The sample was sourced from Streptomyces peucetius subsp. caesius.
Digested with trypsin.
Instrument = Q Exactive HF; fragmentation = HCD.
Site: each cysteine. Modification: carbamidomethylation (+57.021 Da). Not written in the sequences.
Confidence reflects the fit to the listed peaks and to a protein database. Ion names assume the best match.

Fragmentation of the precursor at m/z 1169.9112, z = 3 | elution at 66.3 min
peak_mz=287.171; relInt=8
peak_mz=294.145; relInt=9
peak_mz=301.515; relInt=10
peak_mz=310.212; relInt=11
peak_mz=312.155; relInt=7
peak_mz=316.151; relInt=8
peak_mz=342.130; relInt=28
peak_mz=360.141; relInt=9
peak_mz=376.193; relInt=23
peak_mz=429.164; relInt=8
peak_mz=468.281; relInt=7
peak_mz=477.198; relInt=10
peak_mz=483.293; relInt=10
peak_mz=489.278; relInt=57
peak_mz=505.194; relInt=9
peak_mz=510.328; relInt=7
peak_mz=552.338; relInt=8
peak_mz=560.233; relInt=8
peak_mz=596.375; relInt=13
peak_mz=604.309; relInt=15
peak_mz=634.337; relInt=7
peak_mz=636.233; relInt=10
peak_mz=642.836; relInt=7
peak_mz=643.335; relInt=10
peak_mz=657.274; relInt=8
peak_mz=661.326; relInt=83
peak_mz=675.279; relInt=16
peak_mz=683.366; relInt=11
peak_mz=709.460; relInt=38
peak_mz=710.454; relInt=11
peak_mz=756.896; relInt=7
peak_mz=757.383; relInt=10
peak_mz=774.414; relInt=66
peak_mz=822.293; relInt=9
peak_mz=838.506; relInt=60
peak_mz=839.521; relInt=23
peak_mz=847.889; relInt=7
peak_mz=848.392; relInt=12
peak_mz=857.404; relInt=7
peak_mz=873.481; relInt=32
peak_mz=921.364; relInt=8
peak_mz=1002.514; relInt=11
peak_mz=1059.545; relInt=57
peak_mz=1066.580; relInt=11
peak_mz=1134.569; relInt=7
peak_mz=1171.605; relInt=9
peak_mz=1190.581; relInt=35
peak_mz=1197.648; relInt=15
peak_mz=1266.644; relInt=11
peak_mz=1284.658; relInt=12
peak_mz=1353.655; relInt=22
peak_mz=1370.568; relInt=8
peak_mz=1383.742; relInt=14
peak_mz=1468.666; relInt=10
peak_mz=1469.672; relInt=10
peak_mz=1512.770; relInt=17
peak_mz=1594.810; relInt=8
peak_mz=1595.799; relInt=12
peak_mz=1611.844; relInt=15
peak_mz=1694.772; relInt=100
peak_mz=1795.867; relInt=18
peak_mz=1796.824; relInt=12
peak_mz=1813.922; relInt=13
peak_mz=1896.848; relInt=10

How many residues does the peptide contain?
32 residues in total.

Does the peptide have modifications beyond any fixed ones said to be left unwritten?
No.

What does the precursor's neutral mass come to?
In daltons, 3506.712, from (m/z − 1.00728) × 3.

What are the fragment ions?
287.171 b3, 294.145 y5-NH3^2, 310.212 internal PVL, 316.151 internal SVE, 342.130 internal PED, 360.141 internal PMM, 376.193 y3, 468.281 b9^2, 483.293 b5, 489.278 y4, 505.194 internal PEDY, 552.338 internal PVLLE, 596.375 b6, 604.309 y5, 634.337 b12-NH3^2, 636.233 internal PEDYM, 642.836 b12^2, 643.335 b12^2 isotope, 661.326 y6, 675.279 internal PMMSVE, 683.366 b13-H2O^2, 709.460 b7, 756.896 b14^2, 757.383 y7-NH3, 774.414 y7, 838.506 b8, 847.889 y15^2, 848.392 y15^2 isotope, 873.481 y8, 1002.514 y9, 1059.545 y10, 1066.580 b10, 1190.581 y11, 1197.648 b11, 1266.644 b12-H2O, 1284.658 b12, 1353.655 y12, 1383.742 b13, 1468.666 y13, 1469.672 y13 isotope, 1512.770 b14, 1594.810 b15-NH3, 1611.844 b15, 1694.772 y15, 1813.922 b17, 1896.848 y17

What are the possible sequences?
KASPVLLEPMMSVEVTTPEDYMGEVIGDINSR
Assignment confidence: almost certain
Lower-ranked matches: n/a

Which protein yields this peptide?
Elongation factor G (fusA, A0ABY6IAE1), residues 610 to 641.

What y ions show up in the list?
y3, y4, y5, y6, y7, y8, y9, y10, y11, y12, y13, y15 and y17.

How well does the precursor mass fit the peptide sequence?
Error in ppm: +3.8 (calculated m/z 1169.9067).